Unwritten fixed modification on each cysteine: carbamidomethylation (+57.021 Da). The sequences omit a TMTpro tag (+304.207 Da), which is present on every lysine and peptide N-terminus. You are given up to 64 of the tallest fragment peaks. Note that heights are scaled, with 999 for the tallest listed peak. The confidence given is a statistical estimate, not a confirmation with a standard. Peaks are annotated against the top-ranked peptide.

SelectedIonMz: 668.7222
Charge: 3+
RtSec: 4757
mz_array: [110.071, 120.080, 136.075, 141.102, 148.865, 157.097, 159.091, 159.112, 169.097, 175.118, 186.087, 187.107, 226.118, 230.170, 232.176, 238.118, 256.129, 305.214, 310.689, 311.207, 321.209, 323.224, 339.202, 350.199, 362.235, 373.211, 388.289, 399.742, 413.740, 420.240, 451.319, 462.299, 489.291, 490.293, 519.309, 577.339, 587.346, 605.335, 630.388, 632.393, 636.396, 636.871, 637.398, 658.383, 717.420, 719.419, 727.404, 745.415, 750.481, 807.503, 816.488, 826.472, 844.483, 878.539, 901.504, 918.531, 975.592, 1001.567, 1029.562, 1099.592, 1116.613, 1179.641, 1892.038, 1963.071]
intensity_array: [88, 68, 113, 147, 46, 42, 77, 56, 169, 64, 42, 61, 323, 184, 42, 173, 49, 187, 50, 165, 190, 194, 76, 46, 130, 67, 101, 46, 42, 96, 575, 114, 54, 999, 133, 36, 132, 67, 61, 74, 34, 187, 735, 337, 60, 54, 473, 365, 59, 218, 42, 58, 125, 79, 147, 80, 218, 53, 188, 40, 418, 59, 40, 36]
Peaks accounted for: 451.319 [y1], 637.398 [y2], 750.481 [y3], 807.503 [y4], 878.539 [y5], 975.592 [y6], 362.235 [b1], 490.293 [b2], 587.346 [b3], 658.383 [b4], 745.415 [b5], 844.483 [b6], 901.504 [b7], 1029.562 [b8], 310.689 [y2-NH3++], 727.404 [b5-H2O], 826.472 [b6-H2O], 1179.641 [b10-H2O], 462.299 [a2], 630.388 [a4], 717.420 [a5], 816.488 [a6], 1001.567 [a8], 141.102 [PA-CO internal], 157.097 [VG internal], 159.112 [SV-CO internal], 169.097 [PA internal], 186.087 [GQ internal], 187.107 [SV internal], 226.118 [QP internal], 238.118 [PAS-H2O internal], 256.129 [PAS internal], 339.202 [PAGI internal], 159.091 [immonium W], 305.214 [intact tag]
Likeliest peptide: GQPASVGQPAGIWK
Confidence: firm
Close rivals: none in contention
PTMs: only the fixed ones
Chemical formula: C79[13C]14H148N20[15N]4O24
Explained intensity: 70%
Bonds covered: 13 of 13
Observed mass: 2003.145 Da
Order taken from the database: none

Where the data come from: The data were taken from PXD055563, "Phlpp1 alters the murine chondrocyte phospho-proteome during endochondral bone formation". Sampled organism(s): Mus musculus. Sample details: material: chondrocytes; extract: total protein (unenriched); fraction: 12. Cleavage enzyme: trypsin. Instrument: Orbitrap Fusion Lumos.